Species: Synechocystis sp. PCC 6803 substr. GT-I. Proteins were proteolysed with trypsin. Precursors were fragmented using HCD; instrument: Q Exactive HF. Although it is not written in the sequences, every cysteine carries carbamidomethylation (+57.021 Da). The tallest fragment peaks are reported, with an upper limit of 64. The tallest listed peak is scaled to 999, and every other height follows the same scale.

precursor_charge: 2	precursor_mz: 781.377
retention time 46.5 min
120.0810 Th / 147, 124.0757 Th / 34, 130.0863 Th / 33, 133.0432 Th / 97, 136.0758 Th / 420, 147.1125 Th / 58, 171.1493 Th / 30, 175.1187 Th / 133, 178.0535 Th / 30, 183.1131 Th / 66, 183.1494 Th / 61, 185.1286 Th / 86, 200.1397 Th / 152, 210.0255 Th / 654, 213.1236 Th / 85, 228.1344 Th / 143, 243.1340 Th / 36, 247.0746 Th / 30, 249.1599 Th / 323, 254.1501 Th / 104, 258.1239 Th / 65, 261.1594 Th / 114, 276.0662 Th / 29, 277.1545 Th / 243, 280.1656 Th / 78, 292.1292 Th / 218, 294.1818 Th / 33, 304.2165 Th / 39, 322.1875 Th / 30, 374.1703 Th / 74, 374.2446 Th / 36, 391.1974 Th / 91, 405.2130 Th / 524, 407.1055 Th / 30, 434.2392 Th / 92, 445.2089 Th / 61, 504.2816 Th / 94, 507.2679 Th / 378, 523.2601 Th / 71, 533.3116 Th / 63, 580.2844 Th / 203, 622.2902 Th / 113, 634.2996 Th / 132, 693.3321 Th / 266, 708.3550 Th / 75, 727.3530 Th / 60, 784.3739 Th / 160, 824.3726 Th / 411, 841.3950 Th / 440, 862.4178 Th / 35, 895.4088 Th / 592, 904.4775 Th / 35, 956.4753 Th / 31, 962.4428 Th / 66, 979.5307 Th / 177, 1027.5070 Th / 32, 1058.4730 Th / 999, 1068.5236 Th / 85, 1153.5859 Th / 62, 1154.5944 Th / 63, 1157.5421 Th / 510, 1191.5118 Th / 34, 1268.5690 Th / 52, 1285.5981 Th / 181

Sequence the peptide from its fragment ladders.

Given a precursor m/z of 781.377 and a charge of 2+, the neutral mass equals 1560.739 Da.

The y-ion series, read from the C-terminus, with a start of 19.018 (water plus a proton):
y1 175.1187: +156.1009 = R
y2 322.1875: +147.0688 = F
y4 507.2679: +185.0804 = a gap consistent with A + N, or G + Q
y5 622.2902: +115.0223 = D
y6 693.3321: +71.0419 = A
y7 824.3726: +131.0405 = M
y8 895.4088: +71.0362 = A
y9 1058.4730: +163.0642 = Y
y10 1157.5421: +99.0691 = V
y11 1285.5981: +128.0560 = Q
From the last y ion to the whole peptide (MH+): 276.15 = a gap consistent with L/I + Y

The b ladder begins at 1.007 (a proton) and is read from the N-terminus:
b2 277.1545: +276.1472 = a gap consistent with L/I + Y
b3 405.2130: +128.0585 = Q
b4 504.2816: +99.0686 = V

Sequence with mass gaps: <gap 276.1472>QVYAMAD<gap 185.0804>FR.

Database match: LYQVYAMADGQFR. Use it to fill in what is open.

- LY: calculated 276.147, observed 276.1472
- GQ: calculated 185.080, observed 185.0804
Total: 1560.739 Da calculated, 1560.739 Da from the precursor.

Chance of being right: 0.99
Assigned peaks:
y9	1058.4730
y8	895.4088
b3	405.2130
y10	1157.5421
imm Y	136.0758
y7	824.3726
y4	507.2679
a2	249.1599
y6	693.3321
b2	277.1545
internal YQ	292.1292
y11	1285.5981
internal QV-CO	200.1397
imm F	120.0810
internal QV	228.1344
y1	175.1187
y11-H2O²⁺	634.2996
y5	622.2902
b4	504.2816
internal YQV	391.1974
y11-NH3	1268.5690
y2	322.1875